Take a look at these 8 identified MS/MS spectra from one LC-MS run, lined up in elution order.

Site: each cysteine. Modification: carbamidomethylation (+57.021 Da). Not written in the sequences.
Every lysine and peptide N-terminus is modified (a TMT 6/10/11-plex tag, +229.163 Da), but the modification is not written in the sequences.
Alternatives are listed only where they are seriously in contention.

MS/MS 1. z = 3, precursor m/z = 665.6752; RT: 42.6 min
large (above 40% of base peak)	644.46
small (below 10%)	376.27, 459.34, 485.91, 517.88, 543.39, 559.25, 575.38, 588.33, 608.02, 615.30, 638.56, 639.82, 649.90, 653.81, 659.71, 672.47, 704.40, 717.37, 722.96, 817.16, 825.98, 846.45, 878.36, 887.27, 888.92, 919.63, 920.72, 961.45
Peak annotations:
ion	m/z
y6 2+	517.88
y7 2+ +D	575.38
y9 2+ +EE	704.40
b3 +DQD	588.33
b5 +EE	846.45
b6 +D	961.45
Ranking:
1. DQDEEDRELIM(+15.99)K, 99%
Cleavages seen: 3 of 11

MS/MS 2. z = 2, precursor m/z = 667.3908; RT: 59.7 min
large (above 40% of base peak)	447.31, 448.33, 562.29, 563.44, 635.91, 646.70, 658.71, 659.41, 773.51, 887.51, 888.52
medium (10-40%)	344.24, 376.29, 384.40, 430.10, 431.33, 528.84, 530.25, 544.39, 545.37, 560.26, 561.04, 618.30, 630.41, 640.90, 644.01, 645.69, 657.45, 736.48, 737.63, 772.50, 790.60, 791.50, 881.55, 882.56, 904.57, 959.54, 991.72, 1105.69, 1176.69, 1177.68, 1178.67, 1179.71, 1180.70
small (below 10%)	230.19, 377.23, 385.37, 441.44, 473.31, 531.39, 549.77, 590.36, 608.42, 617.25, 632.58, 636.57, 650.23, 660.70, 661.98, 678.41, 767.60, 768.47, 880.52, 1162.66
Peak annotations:
ion	m/z
y1 +K	376.29
y2 +A	447.31
y3 +D	562.29
y5 +LD	790.60
b1 +N	344.24
b2 +S	431.33
b3 +L	544.39
b4 +L	657.45
b5 +D	772.50
b6 +D	887.51
parent-H2O 2+	658.71
Ranking:
1. NSLLDDAK, 99%
Cleavages seen: 7 of 7

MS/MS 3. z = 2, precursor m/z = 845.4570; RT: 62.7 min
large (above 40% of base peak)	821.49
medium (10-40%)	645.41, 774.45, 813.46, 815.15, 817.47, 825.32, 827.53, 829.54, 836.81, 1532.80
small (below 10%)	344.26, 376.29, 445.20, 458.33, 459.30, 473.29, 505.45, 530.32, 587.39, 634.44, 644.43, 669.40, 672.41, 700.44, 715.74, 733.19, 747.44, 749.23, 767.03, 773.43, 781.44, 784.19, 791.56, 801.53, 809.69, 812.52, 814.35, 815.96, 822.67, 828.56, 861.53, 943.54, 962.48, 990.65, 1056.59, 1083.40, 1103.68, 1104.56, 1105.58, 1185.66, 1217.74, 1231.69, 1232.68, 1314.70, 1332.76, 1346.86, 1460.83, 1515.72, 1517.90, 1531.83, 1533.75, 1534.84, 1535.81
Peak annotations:
ion	m/z
y1 +K	376.29
y2 +E	505.45
y3 +E	634.44
y4 +L	747.44
y5 +N	861.53
y6 +E	990.65
y7 +L	1103.68
y8 +N	1217.74
y9 +E	1346.86
b1 +N	344.26
b2 +E	473.29
b3 +N	587.39
b4 +L	700.44
b5 +E	829.54
b6 +N	943.54
b7 +L	1056.59
b8 +E	1185.66
b9 +E	1314.70
b5-NH3	812.52
a4	672.41
a5	801.53
parent-H2O 2+	836.81
y7 isotope	1104.56
Ranking:
1. NENLENLEEK, 99%
Cleavages seen: 9 of 9

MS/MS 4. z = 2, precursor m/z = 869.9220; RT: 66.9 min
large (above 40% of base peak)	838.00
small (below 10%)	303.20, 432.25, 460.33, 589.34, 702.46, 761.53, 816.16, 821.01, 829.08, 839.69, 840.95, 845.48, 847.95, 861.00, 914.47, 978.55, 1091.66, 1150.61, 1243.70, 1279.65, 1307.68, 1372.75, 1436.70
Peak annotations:
ion	m/z
y3 +EQR	432.25
y6 +LTD	761.53
b2 +TE	460.33
b3 +E	589.34
b4 +L	702.46
b6 +M(+15.99)E	978.55
b7 +L	1091.66
b9 +TD	1307.68
b10 +E	1436.70
parent-H2O 2+	861.00
Ranking:
1. TEELM(+15.99)ELTDEQR, 90%
Cleavages seen: 7 of 11

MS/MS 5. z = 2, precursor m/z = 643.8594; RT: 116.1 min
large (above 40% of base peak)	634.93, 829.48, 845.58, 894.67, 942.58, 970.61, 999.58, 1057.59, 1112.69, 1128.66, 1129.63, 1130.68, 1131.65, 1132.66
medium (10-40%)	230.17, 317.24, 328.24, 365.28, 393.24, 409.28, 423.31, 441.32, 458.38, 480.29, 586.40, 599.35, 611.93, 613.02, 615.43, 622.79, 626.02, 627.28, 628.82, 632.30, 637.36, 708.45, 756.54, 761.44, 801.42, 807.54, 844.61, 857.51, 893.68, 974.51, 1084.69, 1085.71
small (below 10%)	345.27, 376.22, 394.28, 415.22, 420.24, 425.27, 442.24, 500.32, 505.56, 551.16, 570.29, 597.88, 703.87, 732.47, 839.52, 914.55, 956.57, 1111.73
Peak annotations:
ion	m/z
y3 +GIR	345.27
y4 +I	458.38
y6 +YW	807.54
y7 +Y	970.61
b1 +S	317.24
b2 +Y	480.29
b4 +YW	829.48
b5 +I	942.58
b6 +G	999.58
b7 +I	1112.69
y3-NH3	328.24
y4-NH3	441.32
a3	615.43
a5	914.55
a7	1084.69
parent-H2O 2+	634.93
Ranking:
1. SYYWIGIR, 99%
Cleavages seen: 6 of 7

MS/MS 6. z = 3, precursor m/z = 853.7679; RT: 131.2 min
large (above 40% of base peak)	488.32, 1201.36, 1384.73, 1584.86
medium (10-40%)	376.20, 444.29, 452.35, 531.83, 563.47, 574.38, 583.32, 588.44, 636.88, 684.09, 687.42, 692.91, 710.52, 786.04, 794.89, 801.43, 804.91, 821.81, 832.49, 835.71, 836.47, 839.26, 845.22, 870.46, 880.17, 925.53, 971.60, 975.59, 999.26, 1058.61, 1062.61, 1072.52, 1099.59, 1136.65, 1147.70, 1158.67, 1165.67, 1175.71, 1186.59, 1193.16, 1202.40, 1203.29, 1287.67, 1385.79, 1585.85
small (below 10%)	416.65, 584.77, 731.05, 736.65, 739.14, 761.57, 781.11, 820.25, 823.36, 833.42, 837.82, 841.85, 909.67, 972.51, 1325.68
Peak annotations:
ion	m/z
y4	563.47
y5 +F	710.52
y6 +C	870.46
y7 +T	971.60
y8 +Q	1099.59
y9 +S	1186.59
y10 +T	1287.67
y11 +P	1384.73
y11 2+	692.91
y13 +SL	1584.86
y17 2+	1058.61
b2 +VD	444.29
b6	975.59
b6 2+	488.32
b7 +S	1062.61
b7 2+	531.83
b8 +L	1175.71
b8 2+	588.44
b9 2+ +P	636.88
b10 2+ +T	687.42
b11 2+ +S	731.05
b12 2+ +Q	794.89
b14 2+ +TC	925.53
b15 2+ +F	999.26
b16 2+ +F	1072.52
b17 2+ +Q	1136.65
b18 2+ +L	1193.16
b8-NH3	1158.67
b12-H2O 2+	786.04
b13-H2O 2+	836.47
a5	832.49
a8	1147.70
y7 isotope	972.51
y11 isotope	1385.79
y13 isotope	1585.85
Ranking:
1. VDRPYDSLPTSQTCFFQLR, 99%
Cleavages seen: 14 of 18

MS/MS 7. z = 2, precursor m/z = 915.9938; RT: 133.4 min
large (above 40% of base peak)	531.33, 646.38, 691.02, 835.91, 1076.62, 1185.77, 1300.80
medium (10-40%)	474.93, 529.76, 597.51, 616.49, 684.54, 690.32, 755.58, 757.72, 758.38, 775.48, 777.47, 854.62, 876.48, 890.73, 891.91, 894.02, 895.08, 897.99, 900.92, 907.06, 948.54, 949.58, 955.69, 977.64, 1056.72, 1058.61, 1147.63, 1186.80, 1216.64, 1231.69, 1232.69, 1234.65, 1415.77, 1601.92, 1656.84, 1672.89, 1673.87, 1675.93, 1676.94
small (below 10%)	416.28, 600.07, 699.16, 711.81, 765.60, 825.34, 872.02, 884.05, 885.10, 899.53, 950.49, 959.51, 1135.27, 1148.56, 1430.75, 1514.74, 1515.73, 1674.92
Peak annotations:
ion	m/z
y5	597.51
y6 +S	684.54
y7 +A	755.58
y8 +V	854.62
y9 +T	955.69
y10 +T	1056.72
y11 +E	1185.77
y12 +D	1300.80
y13 +D	1415.77
b1 +W	416.28
b2 +D	531.33
b3 +D	646.38
b4 +E	775.48
b5 +T	876.48
b6 +T	977.64
b7 +V	1076.62
b8 +A	1147.63
b9 +S	1234.65
b11 +PV	1430.75
b13 +IL	1656.84
b6-H2O	959.51
b7-H2O	1058.61
b9-H2O	1216.64
parent-H2O 2+	907.06
b8 isotope	1148.56
y11 isotope	1186.80
Ranking:
1. WDDETTVASPVILR, 99%
Cleavages seen: 11 of 13

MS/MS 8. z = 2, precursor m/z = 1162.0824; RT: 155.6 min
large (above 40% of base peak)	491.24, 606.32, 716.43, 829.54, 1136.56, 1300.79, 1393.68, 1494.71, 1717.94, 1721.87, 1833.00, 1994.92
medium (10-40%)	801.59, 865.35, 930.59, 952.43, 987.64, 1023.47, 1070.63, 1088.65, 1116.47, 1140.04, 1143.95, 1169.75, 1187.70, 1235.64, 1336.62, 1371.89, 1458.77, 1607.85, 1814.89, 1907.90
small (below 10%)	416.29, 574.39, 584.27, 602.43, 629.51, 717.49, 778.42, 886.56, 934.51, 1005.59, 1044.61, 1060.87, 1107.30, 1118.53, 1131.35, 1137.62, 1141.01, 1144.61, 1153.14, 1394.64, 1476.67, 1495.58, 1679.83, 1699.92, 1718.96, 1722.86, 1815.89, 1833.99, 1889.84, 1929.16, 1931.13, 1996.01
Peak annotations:
ion	m/z
y4	491.24
y5 +D	606.32
y7 +GD	778.42
y8 +S	865.35
y9 +S	952.43
y10 +A	1023.47
y11 +L	1136.56
y12 +V	1235.64
y13 +T	1336.62
y14 +G	1393.68
y15 +T	1494.71
y16 +I	1607.85
y17 +N	1721.87
y18 +W	1907.90
y19 +S	1994.92
b2 +VS	416.29
b3 +W	602.43
b4 +N	716.43
b5 +I	829.54
b6 +T	930.59
b7 +G	987.64
b8 +T	1088.65
b9 +V	1187.70
b10 +L	1300.79
b11 +A	1371.89
b12 +S	1458.77
b15 +SGD	1717.94
b16 +D	1833.00
y9-H2O	934.51
y10-H2O	1005.59
y11-H2O	1118.53
y15-H2O	1476.67
y18-H2O	1889.84
b3-H2O	584.27
b8-H2O	1070.63
b9-H2O	1169.75
b15-H2O	1699.92
b16-H2O	1814.89
a3	574.39
a5	801.59
parent-H2O 2+	1153.14
b4 isotope	717.49
y11 isotope	1137.62
y14 isotope	1394.64
y15 isotope	1495.58
b15 isotope	1718.96
y17 isotope	1722.86
b16 isotope	1833.99
y19 isotope	1996.01
Ranking:
1. VSWNITGTVLASSGDDGCVR, 99%
Cleavages seen: 15 of 19

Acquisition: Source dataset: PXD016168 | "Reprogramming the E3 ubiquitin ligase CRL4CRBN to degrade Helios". In terms of species, the sample is from Homo sapiens. Sample details: run type: fraction series; strain: Jurkat; material: cells; health: T-cell acute lymphoblastic leukemia cell line; time: 4 hours; tmt channels: vehicle (DMSO) x3, ALV1 1 µM, ALV2 1 µM; fraction: 23. Cleaved with trypsin. Fragmentation by CID; spectra measured on Orbitrap Fusion Lumos. MS2 resolution: low (0.5 m/z tolerance).